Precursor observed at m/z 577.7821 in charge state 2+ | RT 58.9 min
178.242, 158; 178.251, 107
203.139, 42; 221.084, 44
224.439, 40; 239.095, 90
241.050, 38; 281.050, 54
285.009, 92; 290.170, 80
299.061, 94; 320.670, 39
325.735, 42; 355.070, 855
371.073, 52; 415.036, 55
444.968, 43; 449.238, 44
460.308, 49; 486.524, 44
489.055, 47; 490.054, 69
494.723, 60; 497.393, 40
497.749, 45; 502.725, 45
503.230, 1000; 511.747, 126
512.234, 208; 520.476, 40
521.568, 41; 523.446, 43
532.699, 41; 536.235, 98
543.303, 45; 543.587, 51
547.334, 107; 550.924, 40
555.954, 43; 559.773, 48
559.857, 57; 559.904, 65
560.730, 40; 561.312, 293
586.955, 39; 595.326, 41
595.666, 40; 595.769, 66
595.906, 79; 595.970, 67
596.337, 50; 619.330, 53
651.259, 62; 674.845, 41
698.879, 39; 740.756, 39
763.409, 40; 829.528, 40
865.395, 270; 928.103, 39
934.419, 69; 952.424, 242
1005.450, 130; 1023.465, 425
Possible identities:
1. SPYSTDTLSAL - 99%
Modifications: none
Calculated monoisotopic mass: 1153.5503 Da
Precursor error: -0.6 ppm
Protein match: Homeodomain-interacting protein kinase 1 (HIPK1, Q86Z02)
Order not fixed by the main ion series: S1-T5, T7-L8
Ions assigned:
178.242, 158 [?]; 178.251, 107 [?]
203.139, 42 [y2]; 221.084, 44 [?]
224.439, 40 [?]; 239.095, 90 [?]
241.050, 38 [?]; 281.050, 54 [?]
285.009, 92 [?]; 290.170, 80 [y3]
299.061, 94 [?]; 320.670, 39 [?]
325.735, 42 [?]; 355.070, 855 [?]
371.073, 52 [?]; 415.036, 55 [?]
444.968, 43 [?]; 449.238, 44 [?]
460.308, 49 [?]; 486.524, 44 [?]
489.055, 47 [?]; 490.054, 69 [?]
494.723, 60 [?]; 497.393, 40 [?]
497.749, 45 [?]; 502.725, 45 [?]
503.230, 1000 [?]; 511.747, 126 [?]
512.234, 208 [?]; 520.476, 40 [?]
521.568, 41 [?]; 523.446, 43 [?]
532.699, 41 [?]; 536.235, 98 [b5]
543.303, 45 [?]; 543.587, 51 [?]
547.334, 107 [?]; 550.924, 40 [?]
555.954, 43 [?]; 559.773, 48 [?]
559.857, 57 [?]; 559.904, 65 [?]
560.730, 40 [?]; 561.312, 293 [?]
586.955, 39 [?]; 595.326, 41 [?]
595.666, 40 [?]; 595.769, 66 [?]
595.906, 79 [?]; 595.970, 67 [?]
596.337, 50 [?]; 619.330, 53 [y6]
651.259, 62 [b6]; 674.845, 41 [?]
698.879, 39 [?]; 740.756, 39 [?]
763.409, 40 [?]; 829.528, 40 [?]
865.395, 270 [b8]; 928.103, 39 [?]
934.419, 69 [b9-H2O]; 952.424, 242 [b9]
1005.450, 130 [b10-H2O]; 1023.465, 425 [b10]

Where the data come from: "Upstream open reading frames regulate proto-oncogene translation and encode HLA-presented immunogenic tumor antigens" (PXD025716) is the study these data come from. The specimen is from Homo sapiens. HLA class I immunoaffinity purification with pan-HLA antibody W6/32 from CD34-enriched progenitor cells; peptides separated on 25 cm PepMap nano-LC column, 90 min gradient, Orbitrap Fusion Lumos, data-dependent top-speed CID, m/z 400–650. Experimental condition: material: CD34-enriched hematopoietic progenitor cells from mobilized blood; clinical group: benign (no hematological malignancy); extract: HLA class I peptides (W6/32 immunoaffinity); method: nano-LC-MS/MS, Orbitrap Fusion Lumos, CID, positive. The peptides went into the measurement without being digested by a protease. Tandem mass spectra were obtained by CID.